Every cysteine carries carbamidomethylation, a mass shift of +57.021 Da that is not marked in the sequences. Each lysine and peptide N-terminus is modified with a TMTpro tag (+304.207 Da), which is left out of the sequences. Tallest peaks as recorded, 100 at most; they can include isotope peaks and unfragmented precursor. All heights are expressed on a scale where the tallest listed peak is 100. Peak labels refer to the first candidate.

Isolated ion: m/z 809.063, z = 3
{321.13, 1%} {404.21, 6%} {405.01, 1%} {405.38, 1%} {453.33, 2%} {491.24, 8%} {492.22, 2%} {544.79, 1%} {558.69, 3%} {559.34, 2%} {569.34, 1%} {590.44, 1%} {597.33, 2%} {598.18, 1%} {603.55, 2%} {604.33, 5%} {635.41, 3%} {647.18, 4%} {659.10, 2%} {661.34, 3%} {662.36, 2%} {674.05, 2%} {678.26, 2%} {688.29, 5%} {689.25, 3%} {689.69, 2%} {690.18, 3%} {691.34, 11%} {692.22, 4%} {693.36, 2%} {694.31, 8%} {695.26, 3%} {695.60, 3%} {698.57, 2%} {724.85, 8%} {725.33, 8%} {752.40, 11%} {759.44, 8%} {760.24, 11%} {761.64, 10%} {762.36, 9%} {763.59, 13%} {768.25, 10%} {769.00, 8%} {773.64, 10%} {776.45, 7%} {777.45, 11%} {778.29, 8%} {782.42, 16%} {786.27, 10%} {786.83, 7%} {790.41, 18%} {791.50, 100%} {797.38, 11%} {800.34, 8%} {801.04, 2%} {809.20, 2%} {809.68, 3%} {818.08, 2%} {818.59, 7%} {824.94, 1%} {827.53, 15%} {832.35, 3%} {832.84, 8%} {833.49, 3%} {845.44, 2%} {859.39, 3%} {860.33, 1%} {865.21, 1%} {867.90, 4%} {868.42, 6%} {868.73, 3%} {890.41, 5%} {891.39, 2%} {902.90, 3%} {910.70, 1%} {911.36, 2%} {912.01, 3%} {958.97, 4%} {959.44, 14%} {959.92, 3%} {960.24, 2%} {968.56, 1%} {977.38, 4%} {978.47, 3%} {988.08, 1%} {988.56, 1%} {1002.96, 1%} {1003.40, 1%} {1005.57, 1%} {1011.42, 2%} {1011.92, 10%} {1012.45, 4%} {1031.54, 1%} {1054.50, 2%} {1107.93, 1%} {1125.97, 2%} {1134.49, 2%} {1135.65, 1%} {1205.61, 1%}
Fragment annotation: {"604.33": "y6", "691.34": "y7", "762.36": "y8", "833.49": "y9", "890.41": "y10", "977.38": "y11", "761.64": "y17^2+", "661.34": "b4", "768.25": "b14^2+", "797.38": "b15^2+", "752.40": "y17-18^2+", "759.44": "b14-18^2+", "491.24": "y5 or b2", "1011.92": "y23^2+ or b20^2+", "692.22": "y7 isotope", "891.39": "y10 isotope", "978.47": "y11 isotope"}
Leading candidate: VSVAADGTEADGASGAASLSGDGR [probable]
Modified residues: only the fixed ones; Calculated monoisotopic mass: 2424.1689 Da; Intensity explained: 21%; Protein match: Protein TolB (KY5_5698, A0A291QGS9); Location: 53-76; Protein's organism: Streptomyces formicae; Precursor neutral mass: 2424.167 Da

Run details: The sample originates from Streptomyces formicae. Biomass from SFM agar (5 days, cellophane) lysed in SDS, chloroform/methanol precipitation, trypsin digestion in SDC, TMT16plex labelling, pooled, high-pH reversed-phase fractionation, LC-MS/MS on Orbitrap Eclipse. Sample conditions: material: whole-cell biomass; medium: SFM agar; time: 5 days growth. Peptides were generated by digestion with trypsin. How were the spectra acquired? On Orbitrap Eclipse, using CID. MS2 resolution: low (0.5 m/z tolerance).